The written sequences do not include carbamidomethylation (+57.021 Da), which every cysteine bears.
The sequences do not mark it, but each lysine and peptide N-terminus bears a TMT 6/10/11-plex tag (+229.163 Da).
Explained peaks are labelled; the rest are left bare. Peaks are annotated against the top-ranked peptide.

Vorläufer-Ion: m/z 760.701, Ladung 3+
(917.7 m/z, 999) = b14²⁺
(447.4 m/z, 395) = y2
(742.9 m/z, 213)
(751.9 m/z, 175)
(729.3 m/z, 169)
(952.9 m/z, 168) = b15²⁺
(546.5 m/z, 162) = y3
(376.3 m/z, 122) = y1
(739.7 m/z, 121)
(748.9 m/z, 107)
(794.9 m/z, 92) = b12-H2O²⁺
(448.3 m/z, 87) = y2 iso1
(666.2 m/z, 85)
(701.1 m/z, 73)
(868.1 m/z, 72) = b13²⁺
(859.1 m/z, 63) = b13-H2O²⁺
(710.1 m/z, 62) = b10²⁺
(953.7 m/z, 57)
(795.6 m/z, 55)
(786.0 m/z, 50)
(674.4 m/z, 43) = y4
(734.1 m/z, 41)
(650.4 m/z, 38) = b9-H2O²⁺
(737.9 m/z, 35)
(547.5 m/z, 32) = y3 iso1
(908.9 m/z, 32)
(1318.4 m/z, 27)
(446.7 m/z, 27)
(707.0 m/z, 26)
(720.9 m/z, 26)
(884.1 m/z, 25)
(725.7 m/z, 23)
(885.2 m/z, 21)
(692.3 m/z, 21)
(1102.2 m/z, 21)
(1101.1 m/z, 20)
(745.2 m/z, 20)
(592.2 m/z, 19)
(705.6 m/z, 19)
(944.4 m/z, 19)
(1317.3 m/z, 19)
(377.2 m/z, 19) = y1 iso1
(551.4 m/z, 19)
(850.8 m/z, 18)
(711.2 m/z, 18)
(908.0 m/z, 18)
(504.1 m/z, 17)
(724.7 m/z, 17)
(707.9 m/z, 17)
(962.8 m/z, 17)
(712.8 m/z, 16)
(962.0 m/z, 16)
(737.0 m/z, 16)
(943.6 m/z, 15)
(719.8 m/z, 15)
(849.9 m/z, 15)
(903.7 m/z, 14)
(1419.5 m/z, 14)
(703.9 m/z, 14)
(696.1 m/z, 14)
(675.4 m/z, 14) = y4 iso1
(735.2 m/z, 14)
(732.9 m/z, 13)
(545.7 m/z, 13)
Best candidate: TCTYEGCSETTSQVAK [0.90]
Elemental formula: C88[13C]8H156N22[15N]2O35S2; Calculated mass: 2279.0815 Da; Cleavages seen: 5 of 15; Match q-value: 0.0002; Neutral mass: 2279.081 Da; Residues the ladder does not order: T1-T10, T11-S12

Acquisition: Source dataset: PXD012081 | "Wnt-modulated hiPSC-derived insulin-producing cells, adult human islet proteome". Taxon: Homo sapiens. Experimental condition: run type: fraction series; material: hiPSC-derived pancreatic endocrine cells and adult pancreatic islets (mixed in TMT pool); extract: basic pH reversed-phase peptide fraction. Enzyme: trypsin. MS2 spectra: CID, acquired on Orbitrap Fusion. Fragment masses are of low resolution, good to about 0.5 m/z.